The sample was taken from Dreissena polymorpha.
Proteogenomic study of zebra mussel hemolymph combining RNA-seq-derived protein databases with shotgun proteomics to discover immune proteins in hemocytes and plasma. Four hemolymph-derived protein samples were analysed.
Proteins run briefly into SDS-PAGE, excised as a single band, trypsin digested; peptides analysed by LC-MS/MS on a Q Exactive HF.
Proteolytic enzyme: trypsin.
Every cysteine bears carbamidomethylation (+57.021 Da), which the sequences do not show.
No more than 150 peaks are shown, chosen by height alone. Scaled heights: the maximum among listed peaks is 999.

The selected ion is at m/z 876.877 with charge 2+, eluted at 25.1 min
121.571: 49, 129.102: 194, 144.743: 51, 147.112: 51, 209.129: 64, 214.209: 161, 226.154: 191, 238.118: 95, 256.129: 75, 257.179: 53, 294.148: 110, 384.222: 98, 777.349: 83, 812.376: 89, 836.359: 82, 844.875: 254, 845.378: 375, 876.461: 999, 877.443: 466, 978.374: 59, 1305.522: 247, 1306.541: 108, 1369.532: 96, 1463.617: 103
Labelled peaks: 129.102 (y1-H2O), 147.112 (y1), 209.129 (b2-NH3), 226.154 (b2), 238.118 (int PSA-H2O), 256.129 (int PSA), 294.148 (y2), 384.222 (b4), 844.875 (prec-CH4SO 2+), 845.378 (prec-CH4SO 2+ isotope), 1369.532 (y11)
Top candidate: KPSAPTECGQGCWM[+15.9949]K
Reliability: very likely, 90%
Elemental formula: C72H113N21O24S3
Intensity explained: 39%
Protein match: Reticulon-like protein (DPMN_095637, A0A9D4L6V8)
Organism: Dreissena polymorpha
Observed mass: 1751.739 Da